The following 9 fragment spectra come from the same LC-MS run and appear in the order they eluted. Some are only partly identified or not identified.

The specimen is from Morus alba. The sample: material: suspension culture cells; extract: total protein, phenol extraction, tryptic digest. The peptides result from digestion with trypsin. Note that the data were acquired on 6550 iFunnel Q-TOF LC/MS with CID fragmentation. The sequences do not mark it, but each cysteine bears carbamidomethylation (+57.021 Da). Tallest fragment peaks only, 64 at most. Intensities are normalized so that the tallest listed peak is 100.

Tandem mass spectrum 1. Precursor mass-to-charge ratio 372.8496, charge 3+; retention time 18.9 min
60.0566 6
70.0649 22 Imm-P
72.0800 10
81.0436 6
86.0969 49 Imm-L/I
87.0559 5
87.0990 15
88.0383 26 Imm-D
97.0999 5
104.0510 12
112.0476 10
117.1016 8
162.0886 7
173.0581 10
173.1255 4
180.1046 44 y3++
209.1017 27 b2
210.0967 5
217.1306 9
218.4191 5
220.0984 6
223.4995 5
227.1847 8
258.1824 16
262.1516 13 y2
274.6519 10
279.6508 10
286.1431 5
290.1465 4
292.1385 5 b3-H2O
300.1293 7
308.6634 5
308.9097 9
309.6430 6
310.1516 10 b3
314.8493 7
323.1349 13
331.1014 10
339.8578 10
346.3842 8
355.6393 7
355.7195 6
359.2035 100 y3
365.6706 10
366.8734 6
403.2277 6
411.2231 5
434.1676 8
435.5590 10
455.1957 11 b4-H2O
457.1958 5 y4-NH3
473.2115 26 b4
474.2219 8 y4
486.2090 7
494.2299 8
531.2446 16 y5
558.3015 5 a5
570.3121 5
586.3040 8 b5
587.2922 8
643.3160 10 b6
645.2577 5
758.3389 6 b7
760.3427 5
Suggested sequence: AHTYLGDPSR (fairly high)

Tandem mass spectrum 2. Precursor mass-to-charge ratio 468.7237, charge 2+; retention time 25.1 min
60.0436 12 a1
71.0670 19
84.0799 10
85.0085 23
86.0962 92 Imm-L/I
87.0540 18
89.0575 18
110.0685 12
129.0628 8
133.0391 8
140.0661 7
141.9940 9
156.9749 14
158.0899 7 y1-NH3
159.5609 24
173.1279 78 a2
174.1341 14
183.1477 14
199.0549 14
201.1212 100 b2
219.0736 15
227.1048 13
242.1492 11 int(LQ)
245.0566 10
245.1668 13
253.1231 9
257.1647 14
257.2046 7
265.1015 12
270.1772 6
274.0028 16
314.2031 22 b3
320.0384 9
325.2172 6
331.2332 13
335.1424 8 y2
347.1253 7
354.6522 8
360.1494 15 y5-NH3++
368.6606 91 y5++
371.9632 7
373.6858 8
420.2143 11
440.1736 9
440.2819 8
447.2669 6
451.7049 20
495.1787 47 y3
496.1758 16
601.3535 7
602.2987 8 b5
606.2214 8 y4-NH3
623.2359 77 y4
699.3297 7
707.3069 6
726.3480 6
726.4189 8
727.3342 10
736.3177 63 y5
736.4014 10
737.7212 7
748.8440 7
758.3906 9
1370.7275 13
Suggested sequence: SLLQCCR (medium)

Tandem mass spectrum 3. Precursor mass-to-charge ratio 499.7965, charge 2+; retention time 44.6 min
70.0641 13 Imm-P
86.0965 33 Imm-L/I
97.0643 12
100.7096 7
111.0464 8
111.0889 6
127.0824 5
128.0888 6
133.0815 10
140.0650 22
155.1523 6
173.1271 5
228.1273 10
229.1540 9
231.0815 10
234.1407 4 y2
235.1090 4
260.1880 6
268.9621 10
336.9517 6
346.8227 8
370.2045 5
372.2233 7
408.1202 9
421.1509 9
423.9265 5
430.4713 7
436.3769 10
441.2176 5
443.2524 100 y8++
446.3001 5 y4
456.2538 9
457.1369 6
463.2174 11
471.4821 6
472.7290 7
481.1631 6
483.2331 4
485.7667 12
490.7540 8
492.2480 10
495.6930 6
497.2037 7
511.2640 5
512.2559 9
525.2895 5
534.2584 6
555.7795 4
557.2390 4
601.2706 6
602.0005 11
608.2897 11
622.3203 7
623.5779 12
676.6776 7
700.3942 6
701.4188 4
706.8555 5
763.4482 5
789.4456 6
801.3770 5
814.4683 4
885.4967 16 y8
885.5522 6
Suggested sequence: IPDNIIVSK (medium)

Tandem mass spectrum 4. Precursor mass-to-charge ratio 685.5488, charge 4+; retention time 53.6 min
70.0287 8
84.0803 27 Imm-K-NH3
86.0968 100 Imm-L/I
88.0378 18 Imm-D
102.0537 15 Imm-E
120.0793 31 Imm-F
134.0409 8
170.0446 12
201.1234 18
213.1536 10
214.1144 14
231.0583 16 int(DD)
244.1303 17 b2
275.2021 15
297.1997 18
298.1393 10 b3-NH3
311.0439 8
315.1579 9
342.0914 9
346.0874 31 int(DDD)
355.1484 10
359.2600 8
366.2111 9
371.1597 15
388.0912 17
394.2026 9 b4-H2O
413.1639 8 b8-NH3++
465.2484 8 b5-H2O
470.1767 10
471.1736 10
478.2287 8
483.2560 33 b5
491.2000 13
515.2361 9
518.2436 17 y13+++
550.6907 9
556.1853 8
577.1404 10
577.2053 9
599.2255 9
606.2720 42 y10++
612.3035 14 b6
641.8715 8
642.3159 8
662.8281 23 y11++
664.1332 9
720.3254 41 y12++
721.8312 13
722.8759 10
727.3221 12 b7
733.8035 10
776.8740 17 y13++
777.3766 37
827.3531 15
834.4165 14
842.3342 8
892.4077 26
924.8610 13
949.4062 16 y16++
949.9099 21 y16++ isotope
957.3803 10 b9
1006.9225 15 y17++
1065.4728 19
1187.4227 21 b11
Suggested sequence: KDAPAEDDDDDIDLFGDETEEEKK (fairly high)

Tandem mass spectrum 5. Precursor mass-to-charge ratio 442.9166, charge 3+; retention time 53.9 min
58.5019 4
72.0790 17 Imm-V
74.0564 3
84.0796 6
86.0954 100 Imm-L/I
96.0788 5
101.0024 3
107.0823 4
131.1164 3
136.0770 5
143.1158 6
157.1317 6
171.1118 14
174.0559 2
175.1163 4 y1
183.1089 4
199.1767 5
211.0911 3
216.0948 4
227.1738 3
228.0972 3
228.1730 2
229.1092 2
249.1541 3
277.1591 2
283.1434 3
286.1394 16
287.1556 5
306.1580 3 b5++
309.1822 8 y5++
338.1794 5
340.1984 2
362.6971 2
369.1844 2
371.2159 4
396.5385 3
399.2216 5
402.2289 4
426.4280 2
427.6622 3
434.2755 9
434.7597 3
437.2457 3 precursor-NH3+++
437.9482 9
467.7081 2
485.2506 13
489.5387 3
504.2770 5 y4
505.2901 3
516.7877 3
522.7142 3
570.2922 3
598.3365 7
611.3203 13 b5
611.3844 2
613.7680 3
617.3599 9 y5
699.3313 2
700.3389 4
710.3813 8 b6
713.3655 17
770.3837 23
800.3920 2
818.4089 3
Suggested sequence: RVPEEVLESIR (fairly high)
Looks chimeric with: LGDLFYR, charge 2, m/z 442.24; its peaks: 171.1118 = b2; 286.1394 = b3; 338.1794 = y2; 399.2216 = b4; 485.2506 = y3; 598.3365 = y4; 770.3837 = y6

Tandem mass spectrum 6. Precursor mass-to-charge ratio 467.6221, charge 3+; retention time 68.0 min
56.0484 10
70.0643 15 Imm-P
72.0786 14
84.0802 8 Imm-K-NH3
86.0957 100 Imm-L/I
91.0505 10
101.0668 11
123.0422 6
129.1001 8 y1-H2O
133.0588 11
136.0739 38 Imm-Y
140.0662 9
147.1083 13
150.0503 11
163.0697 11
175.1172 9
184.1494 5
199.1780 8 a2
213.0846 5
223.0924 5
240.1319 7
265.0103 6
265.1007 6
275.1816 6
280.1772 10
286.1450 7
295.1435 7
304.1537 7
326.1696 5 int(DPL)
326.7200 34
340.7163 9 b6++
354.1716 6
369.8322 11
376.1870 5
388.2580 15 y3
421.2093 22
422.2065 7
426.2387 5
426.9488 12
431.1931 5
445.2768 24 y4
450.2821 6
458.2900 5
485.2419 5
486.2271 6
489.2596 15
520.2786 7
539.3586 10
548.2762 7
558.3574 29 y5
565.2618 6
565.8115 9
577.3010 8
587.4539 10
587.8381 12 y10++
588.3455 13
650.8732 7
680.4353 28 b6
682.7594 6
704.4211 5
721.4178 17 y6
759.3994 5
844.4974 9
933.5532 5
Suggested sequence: LLKDPLYLGLQK (fairly high)

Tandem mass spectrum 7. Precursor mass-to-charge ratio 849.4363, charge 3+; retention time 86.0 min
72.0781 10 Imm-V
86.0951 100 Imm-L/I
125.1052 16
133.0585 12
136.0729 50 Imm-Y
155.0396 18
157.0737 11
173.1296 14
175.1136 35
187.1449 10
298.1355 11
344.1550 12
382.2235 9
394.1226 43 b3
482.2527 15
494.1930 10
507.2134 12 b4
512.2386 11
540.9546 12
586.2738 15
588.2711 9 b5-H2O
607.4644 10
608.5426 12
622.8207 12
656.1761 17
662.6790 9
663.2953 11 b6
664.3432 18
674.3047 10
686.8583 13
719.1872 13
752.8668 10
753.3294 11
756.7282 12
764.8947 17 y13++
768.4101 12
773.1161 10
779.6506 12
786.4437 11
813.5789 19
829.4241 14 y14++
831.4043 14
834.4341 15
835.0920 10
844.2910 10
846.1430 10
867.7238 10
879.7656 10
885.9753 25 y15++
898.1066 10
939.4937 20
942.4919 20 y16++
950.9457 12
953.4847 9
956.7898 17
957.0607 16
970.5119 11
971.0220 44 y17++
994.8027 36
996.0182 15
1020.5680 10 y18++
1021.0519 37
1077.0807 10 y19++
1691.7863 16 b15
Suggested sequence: YDDIVGILETDDVKDLKPLNDR (fairly high)

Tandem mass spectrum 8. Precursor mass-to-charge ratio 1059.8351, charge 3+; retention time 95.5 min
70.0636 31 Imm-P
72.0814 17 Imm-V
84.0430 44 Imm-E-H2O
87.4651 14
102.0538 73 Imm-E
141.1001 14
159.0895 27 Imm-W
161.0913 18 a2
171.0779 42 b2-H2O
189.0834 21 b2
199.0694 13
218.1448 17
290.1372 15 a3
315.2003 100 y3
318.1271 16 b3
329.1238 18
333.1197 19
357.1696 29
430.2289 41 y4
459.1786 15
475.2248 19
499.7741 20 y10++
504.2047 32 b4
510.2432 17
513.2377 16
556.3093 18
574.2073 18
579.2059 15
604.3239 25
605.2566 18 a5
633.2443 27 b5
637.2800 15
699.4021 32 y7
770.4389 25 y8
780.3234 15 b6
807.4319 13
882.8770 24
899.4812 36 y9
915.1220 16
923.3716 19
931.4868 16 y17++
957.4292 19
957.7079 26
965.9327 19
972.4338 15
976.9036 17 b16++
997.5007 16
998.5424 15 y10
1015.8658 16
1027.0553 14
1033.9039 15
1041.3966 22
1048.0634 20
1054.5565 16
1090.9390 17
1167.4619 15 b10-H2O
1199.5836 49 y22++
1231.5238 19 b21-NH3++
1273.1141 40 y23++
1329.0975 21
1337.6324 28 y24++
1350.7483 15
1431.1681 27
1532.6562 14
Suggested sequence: TSEWEFGYNAMTDKYENLVEAGVIDPAK (fairly high)

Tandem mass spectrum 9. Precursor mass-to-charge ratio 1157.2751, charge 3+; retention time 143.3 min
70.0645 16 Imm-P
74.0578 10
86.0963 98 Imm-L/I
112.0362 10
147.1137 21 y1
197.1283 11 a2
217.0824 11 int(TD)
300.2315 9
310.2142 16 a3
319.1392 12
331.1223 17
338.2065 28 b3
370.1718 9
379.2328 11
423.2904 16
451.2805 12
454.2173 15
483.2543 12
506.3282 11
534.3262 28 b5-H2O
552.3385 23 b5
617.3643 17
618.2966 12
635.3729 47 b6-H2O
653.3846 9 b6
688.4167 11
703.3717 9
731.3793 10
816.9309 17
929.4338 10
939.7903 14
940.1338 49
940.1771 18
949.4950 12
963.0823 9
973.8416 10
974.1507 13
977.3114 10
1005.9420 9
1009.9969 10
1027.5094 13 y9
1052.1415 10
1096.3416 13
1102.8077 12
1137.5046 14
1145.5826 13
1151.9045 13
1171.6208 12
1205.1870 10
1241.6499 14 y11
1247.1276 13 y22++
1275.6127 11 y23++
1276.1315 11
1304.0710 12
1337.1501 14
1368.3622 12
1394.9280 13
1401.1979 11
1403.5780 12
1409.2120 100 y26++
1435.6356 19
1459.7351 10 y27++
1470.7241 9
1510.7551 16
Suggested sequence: (pyro)-QLLLTTPGLGEYISGAILFEETLYQSTTDGKK (fairly high)